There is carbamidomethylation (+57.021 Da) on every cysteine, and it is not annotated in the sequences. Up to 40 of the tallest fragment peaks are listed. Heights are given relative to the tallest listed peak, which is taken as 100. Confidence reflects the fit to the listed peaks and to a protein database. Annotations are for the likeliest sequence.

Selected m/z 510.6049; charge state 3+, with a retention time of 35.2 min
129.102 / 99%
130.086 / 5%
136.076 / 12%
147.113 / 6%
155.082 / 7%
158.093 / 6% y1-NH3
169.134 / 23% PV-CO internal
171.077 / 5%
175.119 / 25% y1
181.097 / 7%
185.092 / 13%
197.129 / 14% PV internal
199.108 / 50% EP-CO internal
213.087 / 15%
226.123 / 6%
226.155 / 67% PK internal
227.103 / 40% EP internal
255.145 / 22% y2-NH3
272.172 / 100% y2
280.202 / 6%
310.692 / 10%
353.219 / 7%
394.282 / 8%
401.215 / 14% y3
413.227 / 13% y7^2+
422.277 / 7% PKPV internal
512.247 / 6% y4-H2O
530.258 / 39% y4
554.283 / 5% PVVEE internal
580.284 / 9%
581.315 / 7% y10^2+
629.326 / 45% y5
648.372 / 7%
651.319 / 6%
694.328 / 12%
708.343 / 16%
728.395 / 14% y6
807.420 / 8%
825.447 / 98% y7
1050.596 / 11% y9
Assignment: EAAPE[Dehydrated]PKPVVEEPR, 0.75; alternatively E[Dehydrated]AAPEPKPVVEEPR, 0.10
Protein match: LysM domain protein (TDE_0018, Q73RR7)
Residues: 50-63
Neutral mass: 1528.793 Da

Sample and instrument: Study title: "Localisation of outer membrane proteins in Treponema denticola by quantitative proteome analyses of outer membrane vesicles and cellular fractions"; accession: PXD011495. organism=Treponema denticola ATCC 35405. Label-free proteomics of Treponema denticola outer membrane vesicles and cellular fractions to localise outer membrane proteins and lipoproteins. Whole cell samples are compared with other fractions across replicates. Recorded for this sample: strain: ATCC 35405. For digestion, trypsin was used. Data were collected with HCD fragmentation on Q Exactive.